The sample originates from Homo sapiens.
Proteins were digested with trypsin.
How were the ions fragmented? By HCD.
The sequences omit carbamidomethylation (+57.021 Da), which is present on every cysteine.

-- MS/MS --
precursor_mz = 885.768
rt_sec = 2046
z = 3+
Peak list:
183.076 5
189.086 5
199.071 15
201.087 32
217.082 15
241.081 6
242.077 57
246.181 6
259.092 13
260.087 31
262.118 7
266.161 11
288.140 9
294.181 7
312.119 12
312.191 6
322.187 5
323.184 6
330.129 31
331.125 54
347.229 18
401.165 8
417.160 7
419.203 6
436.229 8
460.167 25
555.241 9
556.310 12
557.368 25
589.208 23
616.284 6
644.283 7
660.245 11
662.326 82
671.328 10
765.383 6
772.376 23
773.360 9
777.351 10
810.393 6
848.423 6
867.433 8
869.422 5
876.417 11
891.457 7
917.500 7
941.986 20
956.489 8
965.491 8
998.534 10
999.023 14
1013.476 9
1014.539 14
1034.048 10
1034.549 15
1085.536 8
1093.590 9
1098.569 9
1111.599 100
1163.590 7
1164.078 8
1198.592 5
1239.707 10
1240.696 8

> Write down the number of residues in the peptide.
Number of residues: 25.

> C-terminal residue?
Lysine [K].

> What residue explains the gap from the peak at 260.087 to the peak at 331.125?
The gap equals 71.038 and corresponds to alanine (A), which has a residue mass of 71.037.

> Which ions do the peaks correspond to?
  246.181 y2
  347.229 y3
  557.368 y5
  917.500 y9
  1014.539 y10
  1111.599 y11
  556.310 y11++
  1239.707 y12
  891.457 y17++
  941.986 y18++
  998.534 y19++
  1034.048 y20++
  1098.569 y21++
  1198.592 y23++
  260.087 b2
  331.125 b3
  460.167 b4
  589.208 b5
  660.245 b6
  1093.590 y11-H2O
  242.077 b2-H2O
  183.076 internal-EA-H2O
  189.086 internal-TS
  199.071 internal-SE-H2O
  201.087 internal-EA
  217.082 internal-SE
  241.081 internal-EE-H2O
  259.092 internal-EE
  262.118 internal-FN
  266.161 internal-HK
  294.181 internal-PIT-H2O
  312.119 internal-EAE-H2O
  312.191 internal-PIT
  323.184 internal-GHK
  330.129 internal-EAE
  401.165 internal-AEEA
  555.241 internal-PPGSSE
  1034.549 y20++ isotope

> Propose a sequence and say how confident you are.
1. [Carbamyl]-SEAEEAITSFNGHKPPGSSEPITVK, 0.99

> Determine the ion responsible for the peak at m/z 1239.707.
That's y12 at m/z 1239.707, in other words the last 12 residues (KPPGSSEPITVK), charge 1+.